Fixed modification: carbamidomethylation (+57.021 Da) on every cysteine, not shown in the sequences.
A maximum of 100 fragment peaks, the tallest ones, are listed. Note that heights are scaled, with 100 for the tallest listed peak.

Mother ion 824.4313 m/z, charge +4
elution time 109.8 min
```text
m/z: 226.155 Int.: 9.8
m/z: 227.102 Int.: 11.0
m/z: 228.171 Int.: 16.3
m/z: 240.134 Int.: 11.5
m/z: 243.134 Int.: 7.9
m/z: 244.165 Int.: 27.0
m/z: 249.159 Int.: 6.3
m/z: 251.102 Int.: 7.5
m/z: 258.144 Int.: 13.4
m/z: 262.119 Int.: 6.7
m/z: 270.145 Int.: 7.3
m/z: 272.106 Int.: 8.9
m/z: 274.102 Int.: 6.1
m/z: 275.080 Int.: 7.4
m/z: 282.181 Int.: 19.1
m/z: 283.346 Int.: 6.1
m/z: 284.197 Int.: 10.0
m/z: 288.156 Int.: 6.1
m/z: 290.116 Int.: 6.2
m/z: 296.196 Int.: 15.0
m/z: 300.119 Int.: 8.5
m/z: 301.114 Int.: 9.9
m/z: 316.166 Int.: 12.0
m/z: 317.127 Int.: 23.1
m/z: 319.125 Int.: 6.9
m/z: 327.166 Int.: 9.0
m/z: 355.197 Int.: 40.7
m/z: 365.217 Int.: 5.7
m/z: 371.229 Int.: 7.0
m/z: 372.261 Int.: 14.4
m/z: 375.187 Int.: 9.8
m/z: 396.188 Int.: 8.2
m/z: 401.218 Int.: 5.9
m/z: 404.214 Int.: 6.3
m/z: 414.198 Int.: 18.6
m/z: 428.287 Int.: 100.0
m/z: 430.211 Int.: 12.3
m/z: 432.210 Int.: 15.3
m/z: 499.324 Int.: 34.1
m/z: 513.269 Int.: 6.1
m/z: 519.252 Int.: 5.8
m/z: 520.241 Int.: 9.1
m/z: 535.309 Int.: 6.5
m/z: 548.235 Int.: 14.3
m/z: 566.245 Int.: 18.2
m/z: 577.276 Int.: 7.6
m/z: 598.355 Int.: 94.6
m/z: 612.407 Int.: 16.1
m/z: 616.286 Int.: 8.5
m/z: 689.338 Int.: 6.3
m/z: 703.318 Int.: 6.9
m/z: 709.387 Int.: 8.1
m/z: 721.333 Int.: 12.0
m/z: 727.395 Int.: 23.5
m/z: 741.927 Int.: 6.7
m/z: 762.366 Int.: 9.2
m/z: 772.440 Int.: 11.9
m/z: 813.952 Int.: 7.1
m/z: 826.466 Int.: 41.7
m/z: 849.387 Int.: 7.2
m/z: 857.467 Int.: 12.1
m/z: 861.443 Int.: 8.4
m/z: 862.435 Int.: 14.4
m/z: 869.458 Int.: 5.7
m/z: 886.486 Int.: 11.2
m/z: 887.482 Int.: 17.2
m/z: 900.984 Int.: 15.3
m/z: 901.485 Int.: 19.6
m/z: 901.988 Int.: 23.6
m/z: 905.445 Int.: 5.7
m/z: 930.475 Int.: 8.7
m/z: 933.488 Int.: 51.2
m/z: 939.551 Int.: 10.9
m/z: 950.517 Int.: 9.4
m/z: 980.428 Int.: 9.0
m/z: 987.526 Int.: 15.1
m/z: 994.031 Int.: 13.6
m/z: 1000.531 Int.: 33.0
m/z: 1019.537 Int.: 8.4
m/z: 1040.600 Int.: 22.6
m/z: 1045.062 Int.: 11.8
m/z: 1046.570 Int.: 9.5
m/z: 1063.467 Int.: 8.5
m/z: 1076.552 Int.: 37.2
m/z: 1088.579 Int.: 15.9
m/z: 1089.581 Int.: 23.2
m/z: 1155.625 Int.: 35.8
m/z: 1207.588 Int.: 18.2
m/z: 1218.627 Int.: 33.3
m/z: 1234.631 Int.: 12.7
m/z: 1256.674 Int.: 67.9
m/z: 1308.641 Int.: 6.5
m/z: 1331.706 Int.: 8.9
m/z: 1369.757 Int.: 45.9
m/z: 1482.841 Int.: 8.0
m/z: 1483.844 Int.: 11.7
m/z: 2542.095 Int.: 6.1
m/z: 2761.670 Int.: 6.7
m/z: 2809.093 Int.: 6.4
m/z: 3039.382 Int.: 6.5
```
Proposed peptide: KVPAFGGFGSAGMTSVSSGSIITDTIVEPEKPK
Estimated probability: 99%
Modified residues: none
Elemental formula: C146H236N36O48S
Bond coverage: 20 of 32
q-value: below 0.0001
Protein's organism: Dicentrarchus labrax
Neutral mass: 3293.696 Da
Fragment ions: y2-H2O at 226.155, b2 at 228.171, int(GSI-H2O) at 240.134, y6 3+ at 243.134, y2 at 244.165, int(GSI) at 258.144, int(FGG) at 262.119, int(TSV-H2O) at 270.145, int(GMT-H2O) at 272.106, int(TSV) at 288.156, int(GMT) at 290.116, int(PAF) at 316.166, int(SSGS) at 319.125, y6-H2O 2+ at 355.197, int(GSII) at 371.229, y3 at 372.261, int(TSVS) at 375.187, int(PAFGG) at 430.211, int(PAFGGF) at 577.276, y5 at 598.355, b15-H2O 2+ at 689.338, y6-H2O at 709.387, y6 at 727.395, y13 2+ at 741.927, y15 2+ at 813.952, y7 at 826.466, y16 2+ at 857.467, y17 2+ at 900.984, y17 2+ isotope at 901.485, y17 2+ 2nd isotope at 901.988, b10-H2O at 930.475, y8 at 939.551, y18 2+ at 950.517, y19 2+ at 994.031, b11 at 1019.537, y9 at 1040.600, b12 at 1076.552, y10 at 1155.625, b13 at 1207.588, y11 at 1256.674, b14 at 1308.641, y12 at 1369.757, y13 at 1482.841, y13 isotope at 1483.844

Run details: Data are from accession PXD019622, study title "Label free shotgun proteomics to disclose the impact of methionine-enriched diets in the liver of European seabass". Material from Dicentrarchus labrax was analysed. Conditions of this sample: material: liver; time: 85 days of feeding. Digested with trypsin. Note that the instrument was Q Exactive.